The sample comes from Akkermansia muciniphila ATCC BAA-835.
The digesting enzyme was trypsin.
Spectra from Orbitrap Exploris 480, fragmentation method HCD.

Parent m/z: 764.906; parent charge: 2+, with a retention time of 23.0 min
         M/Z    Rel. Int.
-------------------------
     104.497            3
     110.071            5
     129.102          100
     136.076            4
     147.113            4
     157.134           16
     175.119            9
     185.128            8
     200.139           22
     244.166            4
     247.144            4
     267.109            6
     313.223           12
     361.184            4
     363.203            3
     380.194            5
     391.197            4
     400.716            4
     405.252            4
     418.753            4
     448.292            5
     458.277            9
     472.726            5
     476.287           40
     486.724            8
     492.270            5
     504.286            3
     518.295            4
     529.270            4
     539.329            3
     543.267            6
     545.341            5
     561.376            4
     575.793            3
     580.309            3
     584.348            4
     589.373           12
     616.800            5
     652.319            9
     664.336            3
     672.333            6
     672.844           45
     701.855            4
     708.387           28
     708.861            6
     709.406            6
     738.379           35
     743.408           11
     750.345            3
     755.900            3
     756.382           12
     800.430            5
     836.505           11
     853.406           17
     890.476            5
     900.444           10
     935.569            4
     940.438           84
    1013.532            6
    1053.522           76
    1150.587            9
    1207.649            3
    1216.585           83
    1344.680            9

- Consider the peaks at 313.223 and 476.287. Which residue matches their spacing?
  Subtraction gives 163.064, which matches the residue mass of tyrosine (Y) (163.063).

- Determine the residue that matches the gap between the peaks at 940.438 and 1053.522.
  The gap amounts to 113.084; the matching residue is leucine or isoleucine (L/I) at residue mass 113.084.

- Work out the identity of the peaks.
  * 175.119 = y1
* 518.295 = y4
* 738.379 = y6
* 853.406 = y7
* 940.438 = y8
* 1053.522 = y9
* 1216.585 = y10
* 1344.680 = y11
* 672.844 = y11++
* 185.128 = b2
* 313.223 = b3
* 476.287 = b4
* 589.373 = b5
* 664.336 = y5-NH3
* 458.277 = b4-H2O
* 157.134 = a2
* 448.292 = a4
* 561.376 = a5
* 755.900 = precursor-H2O++
* 200.139 = internal-AK
* 363.203 = internal-AKY
* 405.252 = internal-KYI
* 136.076 = immonium Y

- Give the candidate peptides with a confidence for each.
  1. IAKYISDGYTLER (prob. 0.99)

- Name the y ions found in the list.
  y1, y4, y6, y7, y8, y9, y10 and y11.